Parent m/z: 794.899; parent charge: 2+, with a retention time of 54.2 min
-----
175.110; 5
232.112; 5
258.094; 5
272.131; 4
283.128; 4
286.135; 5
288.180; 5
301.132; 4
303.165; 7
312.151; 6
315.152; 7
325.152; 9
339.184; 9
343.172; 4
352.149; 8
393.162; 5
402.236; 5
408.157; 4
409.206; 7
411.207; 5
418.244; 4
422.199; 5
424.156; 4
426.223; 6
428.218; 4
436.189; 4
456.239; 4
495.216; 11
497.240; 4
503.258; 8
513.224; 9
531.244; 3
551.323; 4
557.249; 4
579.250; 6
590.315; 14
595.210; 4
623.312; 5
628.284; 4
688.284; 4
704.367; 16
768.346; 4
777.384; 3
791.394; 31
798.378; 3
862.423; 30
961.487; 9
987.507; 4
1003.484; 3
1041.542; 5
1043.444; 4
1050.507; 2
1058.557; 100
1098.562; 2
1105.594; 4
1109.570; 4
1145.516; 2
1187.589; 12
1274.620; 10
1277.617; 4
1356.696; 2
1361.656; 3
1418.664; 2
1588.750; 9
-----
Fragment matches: 402.236 [y4]; 590.315 [y6 +ST]; 704.367 [y7 +N]; 791.394 [y8 +S]; 862.423 [y9 +A]; 961.487 [y10 +V]; 1058.557 [y11 +P]; 1187.589 [y12 +E]; 1274.620 [y13 +S]; 1361.656 [y14 +S]; 1418.664 [y15 +G]; 531.244 [b6]; 628.284 [b7 +P]; 798.378 [b9 +VA]; 1041.542 [y11-NH3]; 513.224 [b6-H2O]
Candidates, best first: {"GLGSSEPVASNSTVAGR": "confident, 99%"}
Monoisotopic mass: 1587.7853 Da | Share of listed intensity explained: 52% | Bonds covered: 11 of 16 | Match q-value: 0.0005 | Neutral mass: 1587.783 Da

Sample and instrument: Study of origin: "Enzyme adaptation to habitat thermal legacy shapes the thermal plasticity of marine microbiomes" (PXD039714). Native proteomes of marine sediment microbial communities from sites along a latitudinal temperature gradient were analysed by shotgun proteomics. The study asks whether enzyme thermal adaptation to habitat temperature (mean annual temperature and variability) explains microbiome thermal plasticity. Sample details: organism: marine sediment microbial community; material: marine sediment proteome. The digest was prepared with trypsin. Mass spectrometer: TripleTOF 5600.